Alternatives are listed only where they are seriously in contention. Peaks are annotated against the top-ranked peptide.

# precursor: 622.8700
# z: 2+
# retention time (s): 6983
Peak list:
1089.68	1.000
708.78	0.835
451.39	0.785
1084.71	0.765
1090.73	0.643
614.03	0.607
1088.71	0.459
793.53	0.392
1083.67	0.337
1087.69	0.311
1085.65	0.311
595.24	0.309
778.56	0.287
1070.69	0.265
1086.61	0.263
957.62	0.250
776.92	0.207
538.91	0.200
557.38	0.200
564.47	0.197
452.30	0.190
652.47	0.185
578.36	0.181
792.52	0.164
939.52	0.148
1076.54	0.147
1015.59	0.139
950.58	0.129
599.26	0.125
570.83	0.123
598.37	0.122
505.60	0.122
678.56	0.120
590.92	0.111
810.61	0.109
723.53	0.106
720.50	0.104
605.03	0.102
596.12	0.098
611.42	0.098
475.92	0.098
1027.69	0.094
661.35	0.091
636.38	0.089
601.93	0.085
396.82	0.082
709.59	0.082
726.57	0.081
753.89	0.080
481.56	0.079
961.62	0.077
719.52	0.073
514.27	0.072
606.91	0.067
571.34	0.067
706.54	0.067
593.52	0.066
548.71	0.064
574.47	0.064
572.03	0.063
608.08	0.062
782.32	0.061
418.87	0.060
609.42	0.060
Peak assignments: 614.03 = precursor-H2O++; 793.53 = y7; 1070.69 = b7; 957.62 = b6; 452.30 = b1; 652.47 = b3; 792.52 = b5-H2O; 939.52 = b6-H2O; 810.61 = b5; 723.53 = b4; 706.54 = y6; 593.52 = y5
Sequence: (+304.21)-FSLASFLR - near certain, 99%
Chemical formula: C53[13C]7H94N12[15N]2O14
Theoretical neutral mass: 1243.7249 Da
Mass error: +0.4 ppm
Observed mass: 1243.725 Da
Order not fixed by the main ion series: none

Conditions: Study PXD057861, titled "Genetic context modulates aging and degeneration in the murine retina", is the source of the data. Taxon: Mus musculus. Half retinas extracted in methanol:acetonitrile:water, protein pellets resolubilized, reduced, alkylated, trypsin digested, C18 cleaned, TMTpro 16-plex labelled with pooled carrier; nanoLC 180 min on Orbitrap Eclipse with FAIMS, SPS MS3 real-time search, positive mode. Sample details: material: retina; mixed conditions: nine mouse strains at 4, 12 and 18 months, both sexes, plus pooled carrier channel. enzyme=trypsin. Data were collected with CID fragmentation on Orbitrap Eclipse. Fragment masses are of low resolution, good to about 0.5 m/z.